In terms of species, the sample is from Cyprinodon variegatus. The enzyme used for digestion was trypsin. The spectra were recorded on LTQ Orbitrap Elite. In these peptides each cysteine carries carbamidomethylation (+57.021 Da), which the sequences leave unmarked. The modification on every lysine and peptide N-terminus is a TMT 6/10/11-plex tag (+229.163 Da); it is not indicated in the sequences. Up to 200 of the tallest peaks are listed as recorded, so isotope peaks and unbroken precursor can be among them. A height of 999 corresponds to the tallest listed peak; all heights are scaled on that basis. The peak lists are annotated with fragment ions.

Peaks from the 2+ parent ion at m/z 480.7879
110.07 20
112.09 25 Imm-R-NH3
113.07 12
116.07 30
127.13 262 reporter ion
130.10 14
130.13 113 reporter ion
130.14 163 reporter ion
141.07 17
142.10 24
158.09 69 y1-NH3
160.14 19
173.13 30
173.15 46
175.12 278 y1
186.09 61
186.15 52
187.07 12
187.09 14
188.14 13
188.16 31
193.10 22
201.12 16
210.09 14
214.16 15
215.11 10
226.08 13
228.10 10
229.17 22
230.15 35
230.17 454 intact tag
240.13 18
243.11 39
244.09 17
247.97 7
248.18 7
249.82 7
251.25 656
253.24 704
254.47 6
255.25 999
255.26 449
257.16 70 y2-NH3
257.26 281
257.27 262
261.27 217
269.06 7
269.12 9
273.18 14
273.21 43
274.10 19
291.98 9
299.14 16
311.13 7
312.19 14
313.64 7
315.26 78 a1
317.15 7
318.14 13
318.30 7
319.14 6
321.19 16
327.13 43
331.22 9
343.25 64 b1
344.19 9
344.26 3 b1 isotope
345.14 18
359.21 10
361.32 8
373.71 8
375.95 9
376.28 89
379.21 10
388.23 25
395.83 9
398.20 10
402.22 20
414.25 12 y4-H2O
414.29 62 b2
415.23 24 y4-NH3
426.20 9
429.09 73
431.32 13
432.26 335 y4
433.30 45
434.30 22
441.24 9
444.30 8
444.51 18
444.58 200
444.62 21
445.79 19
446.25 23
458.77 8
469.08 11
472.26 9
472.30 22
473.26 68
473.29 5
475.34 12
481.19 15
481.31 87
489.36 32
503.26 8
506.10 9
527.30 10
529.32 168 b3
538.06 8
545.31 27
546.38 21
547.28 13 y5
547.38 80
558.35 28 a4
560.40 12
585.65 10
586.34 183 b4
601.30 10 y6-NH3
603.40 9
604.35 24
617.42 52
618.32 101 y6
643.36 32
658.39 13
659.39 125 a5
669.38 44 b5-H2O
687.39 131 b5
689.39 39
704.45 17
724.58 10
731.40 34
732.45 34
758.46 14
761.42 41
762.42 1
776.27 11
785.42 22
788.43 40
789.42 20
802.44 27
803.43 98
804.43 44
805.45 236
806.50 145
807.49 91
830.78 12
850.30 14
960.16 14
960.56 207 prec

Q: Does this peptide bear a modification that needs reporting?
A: No modification to report.

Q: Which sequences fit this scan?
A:
1. IADGTVR - confident, 98%

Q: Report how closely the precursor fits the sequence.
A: The calculated m/z is 480.7874, so the error is +1.0 ppm.